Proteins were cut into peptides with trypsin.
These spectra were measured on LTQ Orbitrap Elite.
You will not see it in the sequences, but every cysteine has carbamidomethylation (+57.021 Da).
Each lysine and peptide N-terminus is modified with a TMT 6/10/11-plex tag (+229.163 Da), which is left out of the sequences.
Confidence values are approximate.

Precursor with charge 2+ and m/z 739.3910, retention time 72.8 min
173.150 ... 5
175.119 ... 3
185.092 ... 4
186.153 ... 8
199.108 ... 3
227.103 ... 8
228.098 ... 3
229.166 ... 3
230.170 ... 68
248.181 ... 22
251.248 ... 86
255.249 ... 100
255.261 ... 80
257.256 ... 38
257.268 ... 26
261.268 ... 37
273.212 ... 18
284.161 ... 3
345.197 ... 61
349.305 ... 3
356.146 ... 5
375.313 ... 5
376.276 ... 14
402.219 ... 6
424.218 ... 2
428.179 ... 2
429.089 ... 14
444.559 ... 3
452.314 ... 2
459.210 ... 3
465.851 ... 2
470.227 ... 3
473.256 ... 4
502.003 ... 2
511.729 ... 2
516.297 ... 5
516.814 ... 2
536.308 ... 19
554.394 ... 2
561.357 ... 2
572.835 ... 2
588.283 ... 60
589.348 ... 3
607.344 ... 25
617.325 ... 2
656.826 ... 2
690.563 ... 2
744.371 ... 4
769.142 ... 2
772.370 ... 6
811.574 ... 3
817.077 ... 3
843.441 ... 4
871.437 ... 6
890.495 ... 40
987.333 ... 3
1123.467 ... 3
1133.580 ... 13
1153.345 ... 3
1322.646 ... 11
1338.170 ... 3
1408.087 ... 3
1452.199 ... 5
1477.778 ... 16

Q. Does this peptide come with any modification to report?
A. Yes - deamidation on N1.

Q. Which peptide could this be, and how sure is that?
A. N[Deamidated]GADPSVACK
Conf.: almost certain

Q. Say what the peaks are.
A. 230.170: tag ion | 284.161: int(PSV) | 345.197: b1+ | 376.276: y1+ | 402.219: b2+ | 473.256: b3+ | 536.308: y2+ | 588.283: b4+ | 607.344: y3+ | 744.371: a6+ | 772.370: b6+ | 843.441: a7+ | 871.437: b7+ | 890.495: y6+ | 1133.580: y9+ | 1477.778: prec+